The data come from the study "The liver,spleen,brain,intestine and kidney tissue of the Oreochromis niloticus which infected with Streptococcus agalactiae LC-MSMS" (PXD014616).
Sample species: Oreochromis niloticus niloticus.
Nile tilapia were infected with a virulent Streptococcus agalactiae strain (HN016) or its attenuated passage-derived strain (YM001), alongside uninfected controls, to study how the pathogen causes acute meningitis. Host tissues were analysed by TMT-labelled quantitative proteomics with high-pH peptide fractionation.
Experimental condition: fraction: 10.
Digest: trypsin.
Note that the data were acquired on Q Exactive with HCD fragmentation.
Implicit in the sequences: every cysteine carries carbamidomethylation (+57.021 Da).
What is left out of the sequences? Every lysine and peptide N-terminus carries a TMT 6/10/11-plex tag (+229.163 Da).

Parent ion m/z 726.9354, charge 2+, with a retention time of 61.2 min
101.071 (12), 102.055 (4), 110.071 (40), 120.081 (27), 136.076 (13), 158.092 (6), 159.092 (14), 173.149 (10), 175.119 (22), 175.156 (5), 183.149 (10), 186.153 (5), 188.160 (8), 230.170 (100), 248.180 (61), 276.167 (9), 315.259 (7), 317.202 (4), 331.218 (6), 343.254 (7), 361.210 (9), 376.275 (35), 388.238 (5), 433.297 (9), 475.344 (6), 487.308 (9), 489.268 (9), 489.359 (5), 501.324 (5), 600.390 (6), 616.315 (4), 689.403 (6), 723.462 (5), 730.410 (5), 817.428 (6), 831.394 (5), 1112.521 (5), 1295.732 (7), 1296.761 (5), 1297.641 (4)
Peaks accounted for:
101.071: imm(Q)
120.081: imm(F)
230.170: cleaved tag
361.210: b1
376.275: y1
475.344: y2
489.268: b2
723.462: y4
730.410: b4
Possible identities: {"MQLQTFVK": "99%"}
Modifications: only the fixed ones | Mass error: -0.9 ppm | Share of listed intensity explained: 40% | Bond coverage: 5 of 7 | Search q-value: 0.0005 | Protein: Arf-GAP with coiled-coil, ANK repeat and PH domain-containing protein (ACAP2, A0A669DKH3) | Taxon: Oreochromis niloticus | Precursor neutral mass: 1451.856 Da